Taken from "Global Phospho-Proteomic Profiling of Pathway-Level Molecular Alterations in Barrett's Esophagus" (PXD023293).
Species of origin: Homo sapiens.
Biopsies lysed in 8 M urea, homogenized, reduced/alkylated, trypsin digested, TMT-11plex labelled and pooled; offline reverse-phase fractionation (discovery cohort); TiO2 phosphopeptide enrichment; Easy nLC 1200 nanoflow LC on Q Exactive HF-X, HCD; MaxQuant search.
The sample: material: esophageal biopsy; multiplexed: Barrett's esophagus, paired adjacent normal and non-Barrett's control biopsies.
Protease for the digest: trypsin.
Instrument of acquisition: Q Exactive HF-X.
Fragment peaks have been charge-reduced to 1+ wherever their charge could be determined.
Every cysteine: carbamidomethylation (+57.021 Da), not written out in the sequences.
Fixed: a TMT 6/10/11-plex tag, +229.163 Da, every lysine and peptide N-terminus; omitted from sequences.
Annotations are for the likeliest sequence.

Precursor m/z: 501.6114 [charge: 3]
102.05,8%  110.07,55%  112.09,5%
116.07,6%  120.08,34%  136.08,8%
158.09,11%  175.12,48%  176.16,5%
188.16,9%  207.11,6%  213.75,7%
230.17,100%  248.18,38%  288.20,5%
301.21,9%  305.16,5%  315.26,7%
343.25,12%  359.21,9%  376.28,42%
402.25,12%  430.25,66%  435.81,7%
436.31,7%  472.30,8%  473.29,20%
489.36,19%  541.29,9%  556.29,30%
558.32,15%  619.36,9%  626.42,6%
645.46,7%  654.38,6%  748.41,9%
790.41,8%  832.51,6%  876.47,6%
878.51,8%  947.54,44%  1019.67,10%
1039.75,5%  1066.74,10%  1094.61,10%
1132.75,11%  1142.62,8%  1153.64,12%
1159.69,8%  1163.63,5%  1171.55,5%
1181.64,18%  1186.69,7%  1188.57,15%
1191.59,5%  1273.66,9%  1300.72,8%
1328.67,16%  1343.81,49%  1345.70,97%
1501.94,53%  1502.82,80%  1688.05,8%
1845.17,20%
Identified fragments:
ion	m/z
y(1)	175.12
y(4)	556.29
y(8)	1142.62
b(4)	832.51
b(5)	947.54
b(6)	1094.61
b(7)	1181.64
y(1)-NH3	158.09
y(2)-NH3	305.16
b(7)-H2O	1163.63
a(7)	1153.64
precursor	1502.82
immonium R-NH3	112.09
immonium F	120.08
cleaved tag	230.17
Plausible peptides:
* MGGKDFSFR (confidence 0.99)
PTMs: only the fixed ones
Precursor mass error: +0.4 ppm
Share of listed intensity explained: 35%
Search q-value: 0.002
Species: Homo sapiens
Measured neutral mass: 1501.812 Da